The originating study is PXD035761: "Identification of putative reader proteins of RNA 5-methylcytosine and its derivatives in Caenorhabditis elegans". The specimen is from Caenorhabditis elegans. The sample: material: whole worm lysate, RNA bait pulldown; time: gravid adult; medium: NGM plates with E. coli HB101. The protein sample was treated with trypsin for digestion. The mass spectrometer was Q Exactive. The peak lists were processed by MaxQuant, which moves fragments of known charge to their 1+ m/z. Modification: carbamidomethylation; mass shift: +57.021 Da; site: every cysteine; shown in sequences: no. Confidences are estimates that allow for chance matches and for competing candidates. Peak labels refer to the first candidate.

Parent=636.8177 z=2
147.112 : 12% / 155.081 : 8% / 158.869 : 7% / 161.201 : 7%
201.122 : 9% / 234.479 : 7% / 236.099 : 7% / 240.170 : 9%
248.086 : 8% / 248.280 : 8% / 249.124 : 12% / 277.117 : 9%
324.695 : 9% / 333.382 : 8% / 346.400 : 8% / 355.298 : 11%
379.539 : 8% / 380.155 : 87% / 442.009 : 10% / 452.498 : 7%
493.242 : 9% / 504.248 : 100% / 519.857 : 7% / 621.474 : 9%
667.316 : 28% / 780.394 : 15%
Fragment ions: 147.112 y1 +K; 504.248 y4 +PME; 667.316 y5 +Y; 780.394 y6 +L; 380.155 b4; 493.242 b5 +L; 155.081 internal PG
Assignment: (-17.03)-QNPGLLYPMEK [firm]
Modifications: cyclisation to pyroglutamate on the N-terminus; Elemental formula: C58H89N13O17S; Calculated monoisotopic mass: 1271.6220 Da; Share of listed intensity explained: 62%; Cleavages seen: 5 of 10; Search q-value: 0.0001; Taxon: Caenorhabditis elegans; Residues whose order the peaks leave open: Q1-G4, P8-E10